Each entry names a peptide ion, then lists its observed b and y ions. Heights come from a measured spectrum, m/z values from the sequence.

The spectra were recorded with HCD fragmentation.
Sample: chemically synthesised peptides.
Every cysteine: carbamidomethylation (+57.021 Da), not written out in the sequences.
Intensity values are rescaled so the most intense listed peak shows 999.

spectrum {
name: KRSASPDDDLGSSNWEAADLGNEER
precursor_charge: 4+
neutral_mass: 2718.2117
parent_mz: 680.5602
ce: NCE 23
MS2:
175.1190|148 (y1)
304.1616|74 (y2)
359.1799|111 (y6++)
416.6934|37 (y7++)
433.2041|74 (y3)
452.2120|37 (y8++)
486.7227|74 (b9++)
487.7305|74 (y9++)
539.5815|111 (b15+++)
543.2647|37 (b10++)
547.2471|185 (y4)
582.5957|185 (b16+++)
604.2686|999 (y5)
606.2747|259 (b17+++)
629.9538|37 (b18+++)
658.8075|111 (b13++)
715.8290|851 (b14++)
717.3526|222 (y6)
742.3842|74 (b7)
808.8686|629 (b15++)
832.3795|444 (y7)
873.3899|666 (b16++)
874.3977|148 (y16++)
903.4166|370 (y8)
908.9084|370 (b17++)
944.4270|148 (b18++)
974.4537|296 (y9)
1001.9405|666 (b19++)
1103.4963|74 (y10)
}

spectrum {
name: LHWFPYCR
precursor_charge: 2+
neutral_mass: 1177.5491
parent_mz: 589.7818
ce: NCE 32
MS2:
175.1190|150 (y1)
251.1503|819 (b2)
437.2296|270 (b3)
533.2398|290 (y7++)
584.2980|20 (b4)
595.2657|390 (y4)
742.3341|470 (y5)
928.4134|999 (y6)
}

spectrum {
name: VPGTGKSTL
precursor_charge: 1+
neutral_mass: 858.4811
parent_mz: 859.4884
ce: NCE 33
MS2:
197.1284|110 (b2)
355.1976|90 (b4)
412.2191|90 (b5)
448.2766|140 (y4)
505.2980|160 (y5)
540.3140|370 (b6)
606.3457|90 (y6)
627.3461|170 (b7)
663.3672|160 (y7)
728.3937|140 (b8)
760.4199|999 (y8)
}

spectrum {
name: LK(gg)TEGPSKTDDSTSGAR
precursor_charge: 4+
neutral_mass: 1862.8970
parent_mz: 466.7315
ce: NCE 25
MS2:
175.1190|50 (y1)
195.6084|110 (y4++)
246.1323|50 (y5++)
246.1561|40 (y2)
289.6483|10 (y6++)
303.1775|440 (y3)
322.1741|10 (b5++)
356.2292|90 (b2)
390.2096|999 (y4)
391.2033|180 (b10+++)
407.8617|20 (y12+++)
429.5456|20 (b11+++)
457.2769|40 (b3)
458.5563|10 (b12+++)
491.2572|220 (y5)
528.7878|10 (b9++)
562.7626|20 (y11++)
578.2892|30 (y6)
584.2783|20 (y16+++)
586.3013|130 (b10++)
611.2889|40 (y12++)
639.7997|60 (y13++)
643.3409|90 (b5)
643.8148|370 (b11++)
687.3308|240 (b12++)
737.8546|50 (b13++)
827.4258|20 (b7)
1171.5953|10 (b10)
}

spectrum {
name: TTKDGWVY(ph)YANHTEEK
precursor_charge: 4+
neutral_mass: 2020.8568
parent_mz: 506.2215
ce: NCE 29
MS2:
147.1128|210 (y1)
203.1026|90 (b2)
276.1554|240 (y2)
322.1559|90 (y5++)
379.1774|60 (y6++)
405.1980|60 (y3)
414.6960|180 (y7++)
445.1869|150 (y10+++)
446.2245|30 (b4)
496.2276|280 (y8++)
503.2460|40 (b5)
516.2153|40 (b8++)
617.7424|999 (y9++)
640.9437|270 (y15+++)
643.3046|160 (y5)
667.2767|390 (y10++)
689.3253|270 (b6)
757.3475|180 (y6)
788.8270|90 (y12++)
828.3846|180 (y7)
846.3405|250 (y13++)
991.4479|130 (y8)
1234.4777|40 (y9)
}

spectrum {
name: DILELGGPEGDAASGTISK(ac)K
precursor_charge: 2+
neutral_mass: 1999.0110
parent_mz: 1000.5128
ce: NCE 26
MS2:
147.1128|90 (y1)
229.1183|390 (b2)
317.2183|30 (y2)
342.2024|340 (b3)
404.2504|320 (y3)
471.2449|739 (b4)
517.3344|80 (y4)
584.3290|170 (b5)
618.3821|30 (y5)
641.3505|110 (b6)
651.8304|180 (y13++)
675.4036|190 (y6)
680.3412|140 (y14++)
698.3719|150 (b7)
708.8519|90 (y15++)
762.4356|300 (y7)
765.3939|320 (y16++)
829.9152|110 (y17++)
833.4727|180 (y8)
886.4573|110 (y18++)
904.5098|200 (y9)
1019.5367|90 (y10)
1076.5582|310 (y11)
1205.6008|40 (y12)
1238.5900|30 (b13)
1302.6536|689 (y13)
1325.6219|30 (b14)
1359.6750|519 (y14)
1416.6965|999 (y15)
1529.7805|290 (y16)
1658.8231|40 (y17)
}

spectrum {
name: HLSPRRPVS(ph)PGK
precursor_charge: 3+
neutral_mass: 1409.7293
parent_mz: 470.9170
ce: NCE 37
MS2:
147.1128|629 (y1)
204.1343|400 (y2)
251.1503|999 (b2)
301.1870|829 (y3)
374.2223|300 (b6++)
472.2829|180 (b8++)
}